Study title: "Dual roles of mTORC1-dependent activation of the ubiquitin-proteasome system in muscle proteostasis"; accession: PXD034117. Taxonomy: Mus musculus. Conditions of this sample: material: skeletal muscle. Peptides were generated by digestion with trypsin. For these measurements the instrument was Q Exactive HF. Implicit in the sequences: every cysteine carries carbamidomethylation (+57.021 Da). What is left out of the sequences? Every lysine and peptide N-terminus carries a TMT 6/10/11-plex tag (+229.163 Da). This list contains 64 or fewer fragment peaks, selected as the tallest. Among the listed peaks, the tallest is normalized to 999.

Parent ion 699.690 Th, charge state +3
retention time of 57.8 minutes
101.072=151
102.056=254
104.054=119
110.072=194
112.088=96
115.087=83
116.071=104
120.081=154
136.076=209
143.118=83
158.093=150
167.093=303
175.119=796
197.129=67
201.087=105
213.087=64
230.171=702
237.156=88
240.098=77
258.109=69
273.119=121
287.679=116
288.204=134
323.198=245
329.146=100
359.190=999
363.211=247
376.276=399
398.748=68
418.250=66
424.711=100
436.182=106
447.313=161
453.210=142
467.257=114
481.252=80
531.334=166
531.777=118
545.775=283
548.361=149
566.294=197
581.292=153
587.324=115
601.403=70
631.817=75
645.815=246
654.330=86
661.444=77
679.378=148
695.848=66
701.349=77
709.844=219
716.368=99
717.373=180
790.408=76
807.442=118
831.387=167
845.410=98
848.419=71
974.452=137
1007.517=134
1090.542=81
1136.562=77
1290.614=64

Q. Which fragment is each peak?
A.
175.12: y1 +R
453.21: y3 +YD
566.29: y4 +I
679.38: y5 +I
807.44: y6 +Q
1007.52: y8 +AE
1136.56: y9 +E
237.16: b2 2+ +SR
717.37: b4 +ED
359.19: b4 2+
848.42: b5 +M
424.71: b5 2+
481.25: b6 2+ +I
1090.54: b7 +E
545.78: b7 2+
581.29: b8 2+ +A
1290.61: b9 +E
645.82: b9 2+
709.84: b10 2+ +Q
158.09: y1-NH3
273.12: y2-NH3
436.18: y3-NH3
790.41: y6-NH3
831.39: b5-NH3
201.09: int(EA)
240.10: int(EQ-H2O)
258.11: int(EQ)
329.15: int(AEQ)
101.07: Imm-Q
102.06: Imm-E
104.05: Imm-M
112.09: Imm-R-NH3
136.08: Imm-Y
230.17: whole tag

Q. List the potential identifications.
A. SREDMIEAEQIIYDR
Conf.: firm

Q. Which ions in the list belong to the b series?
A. b2, b4, b5, b6, b7, b8, b9 and b10.

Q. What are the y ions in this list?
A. y1, y3, y4, y5, y6, y8 and y9.